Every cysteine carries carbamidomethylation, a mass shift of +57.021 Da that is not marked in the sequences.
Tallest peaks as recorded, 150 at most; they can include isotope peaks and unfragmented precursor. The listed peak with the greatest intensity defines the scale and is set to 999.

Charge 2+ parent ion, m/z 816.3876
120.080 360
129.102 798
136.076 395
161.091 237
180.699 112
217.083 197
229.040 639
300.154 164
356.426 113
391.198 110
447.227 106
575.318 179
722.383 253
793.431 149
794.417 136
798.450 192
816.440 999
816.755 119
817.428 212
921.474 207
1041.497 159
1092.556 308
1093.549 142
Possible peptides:
1) KFN(+0.98)ALFAQGNYSEAA (probable)
Formula: C74H106N18O24 | Precursor mass error: -1.3 ppm | Bond coverage: 7 of 14 | Measured neutral mass: 1630.761 Da
Peaks accounted for: y_2+ (161.091) | b_3+ (391.198) | b_5+ (575.318) | b_6+ (722.383) | b_7+ (793.431) | b_8+ (921.474) | b_10+ (1092.556) | int(SE) (217.083) | int(N(+0.98)AL) (300.154) | int(FN(+0.98)AL) (447.227) | Imm-F (120.080) | Imm-Y (136.076)

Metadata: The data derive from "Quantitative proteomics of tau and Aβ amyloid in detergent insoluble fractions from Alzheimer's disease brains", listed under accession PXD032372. Organism of origin: Homo sapiens. The sample: material: frontal cortex; clinical group: Alzheimer's disease. Peptides were generated by digestion with Lys-N. Spectra were recorded on Orbitrap Eclipse using HCD fragmentation.